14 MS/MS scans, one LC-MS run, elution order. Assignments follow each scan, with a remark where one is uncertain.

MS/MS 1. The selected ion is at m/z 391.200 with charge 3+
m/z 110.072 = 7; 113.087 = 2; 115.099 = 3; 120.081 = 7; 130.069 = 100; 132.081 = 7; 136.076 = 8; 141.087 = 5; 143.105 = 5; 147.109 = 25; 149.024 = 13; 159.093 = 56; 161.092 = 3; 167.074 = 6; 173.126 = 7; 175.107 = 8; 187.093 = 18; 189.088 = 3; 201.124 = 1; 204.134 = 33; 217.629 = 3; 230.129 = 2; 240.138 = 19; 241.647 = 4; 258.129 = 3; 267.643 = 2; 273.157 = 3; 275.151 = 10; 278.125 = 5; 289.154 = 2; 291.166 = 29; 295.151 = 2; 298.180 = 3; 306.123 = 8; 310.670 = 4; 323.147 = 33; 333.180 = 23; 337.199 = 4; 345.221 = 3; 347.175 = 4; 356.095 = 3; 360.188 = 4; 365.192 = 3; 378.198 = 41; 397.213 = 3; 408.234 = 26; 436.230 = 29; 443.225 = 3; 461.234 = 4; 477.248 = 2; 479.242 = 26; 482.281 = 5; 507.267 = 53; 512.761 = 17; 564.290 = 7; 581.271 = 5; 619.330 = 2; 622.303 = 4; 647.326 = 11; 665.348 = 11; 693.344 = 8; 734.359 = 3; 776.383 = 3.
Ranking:
* AGH(+57.02)IAWTSSGK (very low, 35%)
* (+57.02)-AGHIAWTSSGK (very low, 35%)
* another sequence or form (very low, 30%)
What each peak is for the first candidate: immonium W at 159.093, b5 at 507.267, y4 at 378.198, b3 at 323.147, y2 at 204.134, b4 at 436.230, y3 at 291.166, a4 at 408.234, y5 at 479.242, a6 at 665.348, b6 at 693.344, immonium H at 110.072, y4-H2O at 360.188, b6²⁺ at 347.175, y5-H2O at 461.234, int(GH(+57.02)I) at 365.192, y3-H2O at 273.157, b7-H2O at 776.383, int(TS) at 189.088, int(TS-CO) at 161.092, a3 at 295.151

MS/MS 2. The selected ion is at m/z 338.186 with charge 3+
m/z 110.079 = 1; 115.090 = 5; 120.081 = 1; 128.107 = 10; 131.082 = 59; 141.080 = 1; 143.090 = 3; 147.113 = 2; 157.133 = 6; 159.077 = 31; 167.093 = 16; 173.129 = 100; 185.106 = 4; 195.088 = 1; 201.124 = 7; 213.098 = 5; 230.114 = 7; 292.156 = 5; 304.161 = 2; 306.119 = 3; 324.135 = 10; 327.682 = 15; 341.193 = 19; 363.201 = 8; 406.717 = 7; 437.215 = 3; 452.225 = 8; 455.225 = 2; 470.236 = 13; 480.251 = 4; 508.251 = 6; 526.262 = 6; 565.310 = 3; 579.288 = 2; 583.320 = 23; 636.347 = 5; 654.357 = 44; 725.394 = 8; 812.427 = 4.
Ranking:
* SISAALEH(+57.02)K (medium, 75%)
* another sequence or form (very low, 25%)
What each peak is: a2 at 173.129, int(SA-CO) at 131.082, y5 at 654.357, int(SA) at 159.077, y4 at 583.320, y2 at 341.193, y5²⁺ at 327.682, y3 at 470.236, y6²⁺ at 363.201, y6 at 725.394, y3-H2O at 452.225, int(SAA) at 230.114, y7²⁺ at 406.717, b2 at 201.124, int(ALEH(+57.02)) at 508.251, y5-H2O at 636.347, y7 at 812.427, int(LEH(+57.02)) at 437.215, y4-H2O at 565.310, y1 at 147.113

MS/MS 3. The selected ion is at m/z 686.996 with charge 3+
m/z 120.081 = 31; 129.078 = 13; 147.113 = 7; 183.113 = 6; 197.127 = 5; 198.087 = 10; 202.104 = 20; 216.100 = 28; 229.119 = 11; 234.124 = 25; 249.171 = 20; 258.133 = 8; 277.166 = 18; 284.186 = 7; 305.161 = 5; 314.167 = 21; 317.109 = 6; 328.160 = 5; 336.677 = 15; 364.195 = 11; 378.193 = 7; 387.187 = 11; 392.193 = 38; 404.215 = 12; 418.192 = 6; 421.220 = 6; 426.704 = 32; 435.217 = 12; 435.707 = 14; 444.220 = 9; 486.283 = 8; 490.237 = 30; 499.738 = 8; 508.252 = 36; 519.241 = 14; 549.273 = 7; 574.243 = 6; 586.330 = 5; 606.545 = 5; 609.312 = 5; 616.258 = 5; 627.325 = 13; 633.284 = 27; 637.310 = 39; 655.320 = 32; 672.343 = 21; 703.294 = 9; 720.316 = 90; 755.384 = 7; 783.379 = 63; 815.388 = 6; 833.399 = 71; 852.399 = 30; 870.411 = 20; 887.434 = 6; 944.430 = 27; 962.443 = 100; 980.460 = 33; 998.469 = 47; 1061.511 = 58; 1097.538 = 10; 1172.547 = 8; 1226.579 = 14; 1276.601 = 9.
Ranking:
* (+26.02)-IHSGSFQSQVELSNDQEK (fairly high, 85%)
* another sequence or form (very low, 15%)
What each peak is: y8 at 962.443, y6 at 720.316, y7 at 833.399, b7 at 783.379, y9 at 1061.511, b9 at 998.469, b6-H2O at 637.310, b7²⁺ at 392.193, b5 at 508.252, b9-H2O at 980.460, b8-H2O²⁺ at 426.704, b6 at 655.320, immonium F at 120.081, b8-H2O at 852.399, b5-H2O at 490.237, int(QS) at 216.100, y8-H2O at 944.430, y5 at 633.284, a2 at 249.171, b8 at 870.411, b2 at 277.166, b8²⁺ at 435.707, y4 at 519.241, b11 at 1226.579, a6 at 627.325, y3 at 404.215, int(VE) at 229.119, y3-NH3 at 387.187, b3 at 364.195, b10 at 1097.538, int(QS-H2O) at 198.087, y11 at 1276.601, y6-NH3 at 703.294, y10-NH3 at 1172.547, b9²⁺ at 499.738, y1 at 147.113, b10²⁺ at 549.273, a7 at 755.384, int(SND) at 317.109, b4 at 421.220, y7-H2O at 815.388, y5-NH3 at 616.258

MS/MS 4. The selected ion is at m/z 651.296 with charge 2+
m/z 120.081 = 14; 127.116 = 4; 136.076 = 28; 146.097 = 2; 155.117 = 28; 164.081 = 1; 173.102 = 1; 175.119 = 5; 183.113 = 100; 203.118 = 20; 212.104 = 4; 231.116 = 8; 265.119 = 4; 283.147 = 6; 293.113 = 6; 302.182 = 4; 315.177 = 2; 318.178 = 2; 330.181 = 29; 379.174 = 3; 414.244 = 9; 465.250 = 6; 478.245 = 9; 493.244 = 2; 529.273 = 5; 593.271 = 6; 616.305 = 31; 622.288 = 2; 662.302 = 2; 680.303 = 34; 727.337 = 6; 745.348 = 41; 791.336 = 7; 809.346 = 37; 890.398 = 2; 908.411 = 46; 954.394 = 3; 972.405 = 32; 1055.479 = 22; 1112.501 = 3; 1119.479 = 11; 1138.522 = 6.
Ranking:
* (+26.02)-VGFYESDVM(+15.99)GR (fairly high, 85%)
* another sequence or form (very low, 15%)
What each peak is: b2 at 183.113, y8-CH4SO at 908.411, y7-CH4SO at 745.348, y7 at 809.346, y6 at 680.303, y8 at 972.405, y6-CH4SO at 616.305, b3 at 330.181, a2 at 155.117, immonium Y at 136.076, y9-CH4SO at 1055.479, immonium F at 120.081, y9 at 1119.479, y4-CH4SO at 414.244, y4 at 478.245, y7-H2O at 791.336, y5 at 593.271, int(YE) at 293.113, a4 at 465.250, y5-CH4SO at 529.273, y1 at 175.119, int(YE-CO) at 265.119, y3 at 379.174, y8-H2O at 954.394, y10-CH4SO at 1112.501, b4 at 493.244, y3-CH4SO at 315.177, b5 at 622.288

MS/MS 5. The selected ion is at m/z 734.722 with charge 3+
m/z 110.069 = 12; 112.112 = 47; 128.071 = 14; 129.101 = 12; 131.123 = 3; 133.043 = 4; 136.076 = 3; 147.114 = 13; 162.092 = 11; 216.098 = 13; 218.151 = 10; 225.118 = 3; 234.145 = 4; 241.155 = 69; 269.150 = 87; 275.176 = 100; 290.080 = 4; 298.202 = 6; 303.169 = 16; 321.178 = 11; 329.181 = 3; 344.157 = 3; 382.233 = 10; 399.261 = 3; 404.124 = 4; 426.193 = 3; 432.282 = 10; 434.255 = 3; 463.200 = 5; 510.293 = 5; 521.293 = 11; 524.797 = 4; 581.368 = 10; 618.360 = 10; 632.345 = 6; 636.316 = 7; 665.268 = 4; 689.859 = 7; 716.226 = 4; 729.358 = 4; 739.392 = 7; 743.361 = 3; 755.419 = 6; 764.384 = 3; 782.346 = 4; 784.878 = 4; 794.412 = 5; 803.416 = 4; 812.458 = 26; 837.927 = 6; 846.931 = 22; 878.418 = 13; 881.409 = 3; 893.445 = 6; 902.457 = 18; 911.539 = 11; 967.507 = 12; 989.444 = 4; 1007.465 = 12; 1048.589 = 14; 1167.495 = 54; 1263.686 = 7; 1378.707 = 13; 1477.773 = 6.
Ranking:
* (+26.02)-LEIQSQVDSQHVGHSVLTAK (medium, 80%)
* another sequence or form (very low, 20%)
What each peak is: b2 at 269.150, a2 at 241.155, a1 at 112.112, y8 at 812.458, y16²⁺ at 846.931, y17-NH3²⁺ at 902.457, y10 at 1048.589, int(QS) at 216.098, y1 at 147.114, y13 at 1378.707, immonium H at 110.069, y18²⁺ at 967.507, y1-H2O at 129.101, y9 at 911.539, y2 at 218.151, y4 at 432.282, b3 at 382.233, y14²⁺ at 739.392, y12 at 1263.686, y13²⁺ at 689.859, y14 at 1477.773, y16-H2O²⁺ at 837.927, y12²⁺ at 632.345, b4 at 510.293, y15-H2O²⁺ at 794.412, y15²⁺ at 803.416, y10²⁺ at 524.797, int(QSQ) at 344.157, int(IQS) at 329.181

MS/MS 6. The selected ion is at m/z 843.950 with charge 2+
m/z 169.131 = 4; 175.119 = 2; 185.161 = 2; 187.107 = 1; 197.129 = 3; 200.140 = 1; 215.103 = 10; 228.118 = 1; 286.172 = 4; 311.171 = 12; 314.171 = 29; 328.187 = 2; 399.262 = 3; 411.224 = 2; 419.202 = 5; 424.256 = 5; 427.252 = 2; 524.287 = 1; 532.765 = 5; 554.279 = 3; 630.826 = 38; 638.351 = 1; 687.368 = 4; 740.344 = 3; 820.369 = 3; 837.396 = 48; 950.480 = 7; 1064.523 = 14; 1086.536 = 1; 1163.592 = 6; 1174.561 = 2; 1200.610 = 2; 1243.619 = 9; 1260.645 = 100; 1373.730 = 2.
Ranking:
* VDVIPVNLPGEH(+57.02)GQR (medium, 70%)
* another sequence or form (very low, 30%)
What each peak is: y11 at 1260.645, y7 at 837.396, y11²⁺ at 630.826, b3 at 314.171, y9 at 1064.523, int(PVN) at 311.171, b2 at 215.103, y11-NH3 at 1243.619, y8 at 950.480, y10 at 1163.592, int(IPVN) at 424.256, y9²⁺ at 532.765, y7²⁺ at 419.202, y12²⁺ at 687.368, a3 at 286.172, y7-NH3 at 820.369, int(PV) at 197.129, a4 at 399.262, y4 at 554.279, y6 at 740.344, y12 at 1373.730, b4 at 427.252, y1 at 175.119, int(DVI) at 328.187, a2 at 187.107

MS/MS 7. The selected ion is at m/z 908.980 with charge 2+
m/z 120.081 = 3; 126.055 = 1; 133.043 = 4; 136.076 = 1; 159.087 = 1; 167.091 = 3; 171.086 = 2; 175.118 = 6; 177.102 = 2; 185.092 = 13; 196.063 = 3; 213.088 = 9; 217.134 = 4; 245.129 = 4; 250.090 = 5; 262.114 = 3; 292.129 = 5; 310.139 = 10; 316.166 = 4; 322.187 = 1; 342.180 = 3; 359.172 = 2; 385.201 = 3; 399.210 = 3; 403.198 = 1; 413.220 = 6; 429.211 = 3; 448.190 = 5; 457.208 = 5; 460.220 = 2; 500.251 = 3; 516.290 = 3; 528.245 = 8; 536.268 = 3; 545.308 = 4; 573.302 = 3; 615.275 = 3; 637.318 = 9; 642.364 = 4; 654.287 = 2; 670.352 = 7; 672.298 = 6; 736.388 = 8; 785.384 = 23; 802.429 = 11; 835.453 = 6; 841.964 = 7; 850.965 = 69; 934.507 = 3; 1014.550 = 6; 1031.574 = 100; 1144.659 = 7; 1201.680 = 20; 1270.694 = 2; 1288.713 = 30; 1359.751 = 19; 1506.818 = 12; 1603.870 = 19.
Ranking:
* DPPFASGLPVVVTHSHR as its M+1 isotope (high, 99%)
What each peak is: y9 at 1031.574, y16²⁺ at 850.965, y12 at 1288.713, b8 at 785.384, y11 at 1201.680, y15 at 1603.870, y13 at 1359.751, a2 at 185.092, y14 at 1506.818, b3 at 310.139, b2 at 213.088, y5 at 637.318, b5 at 528.245, y6 at 736.388, y16-H2O²⁺ at 841.964, y10 at 1144.659, b7 at 672.298, y7 at 835.453, int(PPFA) at 413.220, y9-NH3 at 1014.550, y1 at 175.118, b4 at 457.208, b3-H2O at 292.129, int(PFA) at 316.166, int(PF) at 245.129, int(PF-CO) at 217.134, int(PPF) at 342.180, a4 at 429.211, b6 at 615.275, immonium F at 120.081, a5 at 500.251, y9²⁺ at 516.290, y3 at 399.210, int(PFASGL) at 573.302, y4 at 536.268, y12-H2O at 1270.694, b7-H2O at 654.287, int(PFASG) at 460.220, int(PFAS) at 403.198

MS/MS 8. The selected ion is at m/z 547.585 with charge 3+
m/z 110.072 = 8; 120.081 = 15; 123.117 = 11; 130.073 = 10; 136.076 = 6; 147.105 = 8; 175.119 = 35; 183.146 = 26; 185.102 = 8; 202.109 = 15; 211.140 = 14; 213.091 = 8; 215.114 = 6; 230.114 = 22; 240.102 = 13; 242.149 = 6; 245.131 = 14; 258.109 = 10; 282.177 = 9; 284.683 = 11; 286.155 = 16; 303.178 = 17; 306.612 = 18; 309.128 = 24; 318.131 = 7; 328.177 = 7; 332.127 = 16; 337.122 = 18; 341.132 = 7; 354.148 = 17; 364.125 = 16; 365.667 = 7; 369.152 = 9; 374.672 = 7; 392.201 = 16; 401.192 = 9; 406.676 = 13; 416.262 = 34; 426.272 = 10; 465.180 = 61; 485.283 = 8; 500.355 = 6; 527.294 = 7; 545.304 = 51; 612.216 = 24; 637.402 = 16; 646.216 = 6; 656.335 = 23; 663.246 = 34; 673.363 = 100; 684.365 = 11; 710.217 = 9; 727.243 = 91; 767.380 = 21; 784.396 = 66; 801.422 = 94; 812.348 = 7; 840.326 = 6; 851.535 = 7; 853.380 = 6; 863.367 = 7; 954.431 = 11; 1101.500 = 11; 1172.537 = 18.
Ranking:
* (+42.01)-MYQM(+15.99)DIQQELQR (fairly high, 85%)
* another sequence or form (very low, 15%)
What each peak is: y5 at 673.363, y6 at 801.422, b5 at 727.243, y6-NH3 at 784.396, b3 at 465.180, y4 at 545.304, y1 at 175.119, y3 at 416.262, b5-CH4SO at 663.246, b4 at 612.216, a2 at 309.128, y5-NH3 at 656.335, int(QE-CO) at 230.114, b2 at 337.122, y2 at 303.178, int(QE) at 258.109, b5-NH3 at 710.217, y5-H2O²⁺ at 328.177, y4-H2O at 527.294, immonium Y at 136.076, b6 at 840.326, int(IQ) at 242.149

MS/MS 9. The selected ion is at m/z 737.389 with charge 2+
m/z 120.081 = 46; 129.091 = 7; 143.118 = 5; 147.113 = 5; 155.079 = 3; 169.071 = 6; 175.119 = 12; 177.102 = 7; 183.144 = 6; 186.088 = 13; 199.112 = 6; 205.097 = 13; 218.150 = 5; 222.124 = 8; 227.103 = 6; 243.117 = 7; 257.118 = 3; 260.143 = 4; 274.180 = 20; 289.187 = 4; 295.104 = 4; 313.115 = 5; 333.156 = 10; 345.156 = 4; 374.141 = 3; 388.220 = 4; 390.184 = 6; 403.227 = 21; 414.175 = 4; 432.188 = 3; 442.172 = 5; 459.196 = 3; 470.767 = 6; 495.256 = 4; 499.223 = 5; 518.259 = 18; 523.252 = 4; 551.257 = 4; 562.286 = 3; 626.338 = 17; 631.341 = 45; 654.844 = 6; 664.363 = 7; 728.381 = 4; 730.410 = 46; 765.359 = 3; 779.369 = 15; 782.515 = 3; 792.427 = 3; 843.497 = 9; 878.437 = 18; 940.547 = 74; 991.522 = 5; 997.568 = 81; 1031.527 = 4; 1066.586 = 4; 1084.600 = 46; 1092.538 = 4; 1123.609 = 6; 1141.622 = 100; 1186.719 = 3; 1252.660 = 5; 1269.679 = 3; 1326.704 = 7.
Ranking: none found

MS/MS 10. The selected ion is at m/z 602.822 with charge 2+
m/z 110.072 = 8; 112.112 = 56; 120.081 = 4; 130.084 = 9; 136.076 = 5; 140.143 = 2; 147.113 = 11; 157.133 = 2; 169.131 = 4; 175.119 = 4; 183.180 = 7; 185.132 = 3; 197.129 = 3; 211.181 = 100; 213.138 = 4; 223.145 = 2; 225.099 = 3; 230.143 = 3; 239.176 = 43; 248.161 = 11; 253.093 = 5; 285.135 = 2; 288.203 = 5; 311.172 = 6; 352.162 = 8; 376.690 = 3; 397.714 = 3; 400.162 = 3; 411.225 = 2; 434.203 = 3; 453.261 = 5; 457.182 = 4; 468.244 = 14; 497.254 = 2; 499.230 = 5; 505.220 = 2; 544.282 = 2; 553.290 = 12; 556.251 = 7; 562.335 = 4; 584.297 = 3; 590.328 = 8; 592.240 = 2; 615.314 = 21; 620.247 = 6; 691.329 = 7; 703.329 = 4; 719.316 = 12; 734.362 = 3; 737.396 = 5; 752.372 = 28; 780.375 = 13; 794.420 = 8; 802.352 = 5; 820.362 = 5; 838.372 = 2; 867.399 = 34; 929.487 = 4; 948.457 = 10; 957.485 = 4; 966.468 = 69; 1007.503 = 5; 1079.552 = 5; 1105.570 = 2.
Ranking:
* (+26.02)-VLVDHFGYTK (very low, 35%)
* another sequence or form (medium, 65%)
What each peak is: a2 at 211.181, y8 at 966.468, b2 at 239.176, y7 at 867.399, y6 at 752.372, y5 at 615.314, y4 at 468.244, y1 at 147.113, y2 at 248.161, y8-H2O at 948.457, y1-NH3 at 130.084, int(VDH) at 352.162, b7 at 794.420, immonium H at 110.072, b5 at 590.328, b6 at 737.396, int(DH) at 253.093, immonium Y at 136.076, int(VDHF) at 499.230, y9 at 1079.552, immonium F at 120.081, a8 at 929.487, a5 at 562.335, b8 at 957.485, int(DHFG) at 457.182, int(DHF) at 400.162, y6-H2O at 734.362, y6²⁺ at 376.690, y7²⁺ at 434.203, b7²⁺ at 397.714, int(DH-CO) at 225.099, y3 at 411.225, int(HFGY) at 505.220, int(HF) at 285.135

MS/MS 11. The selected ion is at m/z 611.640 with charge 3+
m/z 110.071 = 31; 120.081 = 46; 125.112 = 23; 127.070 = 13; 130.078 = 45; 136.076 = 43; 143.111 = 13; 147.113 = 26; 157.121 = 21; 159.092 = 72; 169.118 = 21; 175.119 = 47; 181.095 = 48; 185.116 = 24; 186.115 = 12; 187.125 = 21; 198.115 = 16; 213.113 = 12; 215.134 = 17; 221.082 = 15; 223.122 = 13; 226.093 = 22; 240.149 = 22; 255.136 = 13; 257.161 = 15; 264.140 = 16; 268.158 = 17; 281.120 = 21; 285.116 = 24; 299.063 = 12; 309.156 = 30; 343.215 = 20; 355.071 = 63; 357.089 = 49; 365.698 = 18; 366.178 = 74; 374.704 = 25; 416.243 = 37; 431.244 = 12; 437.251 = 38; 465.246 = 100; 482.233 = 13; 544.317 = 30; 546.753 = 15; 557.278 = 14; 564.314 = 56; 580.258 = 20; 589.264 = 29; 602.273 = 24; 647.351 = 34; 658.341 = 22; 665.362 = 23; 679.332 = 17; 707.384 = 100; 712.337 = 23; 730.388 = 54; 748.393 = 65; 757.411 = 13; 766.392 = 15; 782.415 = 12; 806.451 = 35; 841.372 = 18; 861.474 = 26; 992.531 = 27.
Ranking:
* (+57.02)-NLQNNAEWVYQGAIR (very low, 30%)
* another sequence or form (medium, 70%)
What each peak is: y6 at 707.384, immonium W at 159.092, y1 at 175.119, immonium Y at 136.076, y7 at 806.451, y5 at 544.317, y8 at 992.531, b6 at 712.337, b7 at 841.372, a2 at 257.161

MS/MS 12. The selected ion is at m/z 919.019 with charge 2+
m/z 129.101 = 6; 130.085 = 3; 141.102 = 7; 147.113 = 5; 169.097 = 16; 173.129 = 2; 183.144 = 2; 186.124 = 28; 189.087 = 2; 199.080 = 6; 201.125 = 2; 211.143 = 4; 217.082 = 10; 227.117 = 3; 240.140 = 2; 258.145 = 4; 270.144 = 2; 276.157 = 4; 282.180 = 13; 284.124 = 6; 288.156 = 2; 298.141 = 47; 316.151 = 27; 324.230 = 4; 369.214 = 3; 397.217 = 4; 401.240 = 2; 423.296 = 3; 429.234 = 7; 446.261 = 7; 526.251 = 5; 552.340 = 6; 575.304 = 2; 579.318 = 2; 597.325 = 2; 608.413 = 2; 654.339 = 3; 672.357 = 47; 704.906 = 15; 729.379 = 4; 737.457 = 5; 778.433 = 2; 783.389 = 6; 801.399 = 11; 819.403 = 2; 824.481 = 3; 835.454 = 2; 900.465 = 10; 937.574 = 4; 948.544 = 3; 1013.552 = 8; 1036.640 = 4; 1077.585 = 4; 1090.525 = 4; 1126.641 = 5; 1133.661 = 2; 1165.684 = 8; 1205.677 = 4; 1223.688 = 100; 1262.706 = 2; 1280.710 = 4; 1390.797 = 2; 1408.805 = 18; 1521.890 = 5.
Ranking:
* DTVIK(+57.02)PLLVEPEGLEK (medium, 75%)
* another sequence or form (very low, 25%)
What each peak is: y11 at 1223.688, y6 at 672.357, b3-H2O at 298.141, b3 at 316.151, y12 at 1408.805, y12²⁺ at 704.906, y7 at 801.399, y8 at 900.465, b2 at 217.082, b10 at 1165.684, y9 at 1013.552, y4 at 446.261, b4 at 429.234, y7-H2O at 783.389, int(PEG) at 284.124, int(PLLVE) at 552.340, y10 at 1126.641, int(PEGLE) at 526.251, y13 at 1521.890, y1 at 147.113, b8 at 937.574, y2 at 276.157, y11-H2O at 1205.677, int(PLL) at 324.230, int(PL) at 211.143, y2-H2O at 258.145, b9 at 1036.640, b7 at 824.481, int(PLLV) at 423.296, y1-NH3 at 130.085, a3 at 288.156, a2 at 189.087, y12-H2O at 1390.797, b5-NH3 at 597.325, int(TV) at 201.125, a4 at 401.240, y5 at 575.304, int(TV-CO) at 173.129

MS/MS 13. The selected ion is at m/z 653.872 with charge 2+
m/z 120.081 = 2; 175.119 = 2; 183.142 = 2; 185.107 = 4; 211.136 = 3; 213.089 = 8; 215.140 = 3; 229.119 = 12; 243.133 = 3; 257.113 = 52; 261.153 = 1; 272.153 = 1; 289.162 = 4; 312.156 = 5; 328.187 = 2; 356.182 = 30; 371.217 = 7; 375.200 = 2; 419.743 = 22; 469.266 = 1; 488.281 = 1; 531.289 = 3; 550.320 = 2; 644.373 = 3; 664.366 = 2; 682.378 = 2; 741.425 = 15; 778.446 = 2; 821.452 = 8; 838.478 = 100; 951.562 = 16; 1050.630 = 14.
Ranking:
* (+26.02)-TEVIPPLIENR (medium, 75%)
* another sequence or form (very low, 25%)
What each peak is: y7 at 838.478, b2 at 257.113, b3 at 356.182, y7²⁺ at 419.743, y8 at 951.562, y6 at 741.425, y9 at 1050.630, a2 at 229.119, y7-NH3 at 821.452, y6²⁺ at 371.217, y2 at 289.162, int(IE-CO) at 215.140, int(IE) at 243.133, y5 at 644.373, y4 at 531.289, a3 at 328.187, int(PPLIEN) at 664.366, y1 at 175.119, int(PPLIE) at 550.320, b4 at 469.266

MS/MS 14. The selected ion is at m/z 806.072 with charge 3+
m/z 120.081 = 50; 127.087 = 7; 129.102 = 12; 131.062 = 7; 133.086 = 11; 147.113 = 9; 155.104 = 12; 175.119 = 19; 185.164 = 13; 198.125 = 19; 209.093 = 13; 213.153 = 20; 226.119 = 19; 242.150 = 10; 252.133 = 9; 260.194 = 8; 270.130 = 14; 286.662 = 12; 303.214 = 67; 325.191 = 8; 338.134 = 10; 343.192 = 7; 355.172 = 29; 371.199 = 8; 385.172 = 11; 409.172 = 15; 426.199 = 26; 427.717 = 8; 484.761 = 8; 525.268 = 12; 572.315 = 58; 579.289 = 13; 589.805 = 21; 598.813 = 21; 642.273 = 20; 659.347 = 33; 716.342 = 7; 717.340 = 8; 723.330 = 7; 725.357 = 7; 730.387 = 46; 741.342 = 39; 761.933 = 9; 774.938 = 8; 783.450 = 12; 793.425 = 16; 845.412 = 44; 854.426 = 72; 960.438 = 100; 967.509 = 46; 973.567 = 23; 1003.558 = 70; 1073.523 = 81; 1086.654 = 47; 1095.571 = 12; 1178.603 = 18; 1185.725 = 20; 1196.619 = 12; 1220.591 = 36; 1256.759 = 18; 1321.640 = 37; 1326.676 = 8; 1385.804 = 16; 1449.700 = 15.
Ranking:
* (+26.02)-DKDQEVLLQTFLDDASPGDKR (medium, 80%)
* another sequence or form (very low, 20%)
What each peak is: y9 at 960.438, y10 at 1073.523, b7 at 854.426, y2 at 303.214, y5 at 572.315, immonium F at 120.081, b8 at 967.509, y7 at 730.387, y8 at 845.412, b6 at 741.342, y12 at 1321.640, y11 at 1220.591, y6 at 659.347, b10²⁺ at 598.813, b10-H2O²⁺ at 589.805, b5 at 642.273, y1 at 175.119, b10-H2O at 1178.603, y13 at 1449.700, y5²⁺ at 286.662, b9 at 1095.571, b10 at 1196.619, b3 at 385.172, a2 at 242.150, b2-H2O at 252.133, b7²⁺ at 427.717, b6-H2O at 723.330, y13-H2O²⁺ at 716.342, y13²⁺ at 725.357

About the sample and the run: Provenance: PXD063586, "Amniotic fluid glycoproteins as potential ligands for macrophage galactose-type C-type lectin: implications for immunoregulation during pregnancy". Species sampled: Homo sapiens. Recorded for this sample: material: amniotic fluid. Digestion enzyme: trypsin. The data come from Orbitrap Exploris 480.